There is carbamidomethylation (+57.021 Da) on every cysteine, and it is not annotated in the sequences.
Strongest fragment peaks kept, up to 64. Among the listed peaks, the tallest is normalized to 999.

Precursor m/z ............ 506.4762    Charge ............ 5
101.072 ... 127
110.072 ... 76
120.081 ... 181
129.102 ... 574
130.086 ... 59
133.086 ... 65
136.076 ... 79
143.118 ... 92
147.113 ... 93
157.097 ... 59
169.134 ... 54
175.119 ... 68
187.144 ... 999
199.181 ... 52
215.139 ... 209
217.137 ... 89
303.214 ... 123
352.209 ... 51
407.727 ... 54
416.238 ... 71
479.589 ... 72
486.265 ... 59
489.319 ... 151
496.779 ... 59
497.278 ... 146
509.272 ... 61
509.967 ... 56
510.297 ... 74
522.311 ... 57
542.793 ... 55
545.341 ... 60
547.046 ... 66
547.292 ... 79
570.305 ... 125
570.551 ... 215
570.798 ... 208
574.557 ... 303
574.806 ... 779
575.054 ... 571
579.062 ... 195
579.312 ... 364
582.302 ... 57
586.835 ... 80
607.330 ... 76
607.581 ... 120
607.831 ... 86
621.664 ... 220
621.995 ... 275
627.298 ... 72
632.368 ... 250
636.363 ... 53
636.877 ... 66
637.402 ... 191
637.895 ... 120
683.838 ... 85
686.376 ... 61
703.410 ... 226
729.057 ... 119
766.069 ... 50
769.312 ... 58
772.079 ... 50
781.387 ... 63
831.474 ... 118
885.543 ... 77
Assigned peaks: {"101.072": "immonium Q", "129.102": "y1-H2O+", "130.086": "y1-NH3+", "147.113": "y1+", "187.144": "a2+", "215.139": "b2+", "352.209": "y6++", "407.727": "y7-NH3++", "416.238": "y7++", "486.265": "internal SERL", "509.967": "y13+++", "510.297": "y13+++ iso1", "522.311": "y9++", "545.341": "y4+", "586.835": "y10++", "632.368": "y5+", "686.376": "y17+++", "703.410": "y6+", "729.057": "y18+++", "831.474": "y7+"}
Ranking: {"TLQQEREDLNKELVQASERLK picked at isotope +1": 0.90}
Formula: C106H183N33O38 | Bonds covered: 11 of 20 | Protein: Serine/threonine-protein kinase MRCK alpha (CDC42BPA, Q5VT25) | Position in protein: 539-559 | Measured neutral mass: 2527.345 Da (M+1 peak) | Stretches of unproven order: T1-L2, E5-D8, L9-K11, L13-V14, E18-L20

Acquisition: The sample was obtained from Homo sapiens. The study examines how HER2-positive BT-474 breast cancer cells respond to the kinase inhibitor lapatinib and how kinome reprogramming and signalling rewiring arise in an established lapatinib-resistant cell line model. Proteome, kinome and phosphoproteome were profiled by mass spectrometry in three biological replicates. The digest was prepared with trypsin. Fragmentation was carried out by HCD.